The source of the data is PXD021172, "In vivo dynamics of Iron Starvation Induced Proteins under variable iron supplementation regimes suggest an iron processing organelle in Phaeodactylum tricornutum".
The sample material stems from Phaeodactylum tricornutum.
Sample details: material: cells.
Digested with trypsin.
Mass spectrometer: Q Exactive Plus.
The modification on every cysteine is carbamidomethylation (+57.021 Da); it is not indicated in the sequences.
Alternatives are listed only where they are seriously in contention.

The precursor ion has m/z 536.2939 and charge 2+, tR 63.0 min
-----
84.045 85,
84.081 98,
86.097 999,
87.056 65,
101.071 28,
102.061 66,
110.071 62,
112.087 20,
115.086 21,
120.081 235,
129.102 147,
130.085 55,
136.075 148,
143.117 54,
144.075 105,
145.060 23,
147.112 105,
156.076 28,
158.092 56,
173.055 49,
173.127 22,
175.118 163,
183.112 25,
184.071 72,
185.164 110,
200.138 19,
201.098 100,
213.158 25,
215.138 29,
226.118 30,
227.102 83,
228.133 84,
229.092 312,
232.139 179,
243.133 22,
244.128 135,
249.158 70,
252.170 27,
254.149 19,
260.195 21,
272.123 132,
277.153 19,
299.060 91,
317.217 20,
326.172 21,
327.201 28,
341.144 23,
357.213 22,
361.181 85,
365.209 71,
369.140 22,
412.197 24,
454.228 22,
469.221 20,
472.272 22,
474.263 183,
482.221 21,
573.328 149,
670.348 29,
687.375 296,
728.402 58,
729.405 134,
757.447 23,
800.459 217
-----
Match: N[+0.9840]GVLNVLEGR
Estimated confidence: 0.98
Formula: C45H78N14O16
Explained intensity: 56%
Bonds covered: 8 of 9
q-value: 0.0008
Protein: ADF-H domain-containing protein (PHATRDRAFT_33077, B7FTG3)
Species: Phaeodactylum tricornutum
Measured neutral mass: 1070.573 Da
Identified fragments: 84.045 (imm(E-H2O)) | 86.097 (imm(L/I)) | 87.056 (imm(N)) | 112.087 (imm(R-NH3)) | 145.060 (a2) | 158.092 (y1-NH3) | 173.055 (b2) | 175.118 (y1) | 185.164 (VL-CO internal) | 200.138 (LN-CO internal) | 213.158 (VL internal) | 215.138 (LE-CO internal) | 228.133 (LN internal) | 232.139 (y2) | 243.133 (LE internal) | 244.128 (a3) | 272.123 (b3) | 327.201 (VLN internal) | 361.181 (y3) | 474.263 (y4) | 482.221 (b5-NH3) | 573.328 (y5) | 670.348 (y6-NH3) | 687.375 (y6) | 800.459 (y7)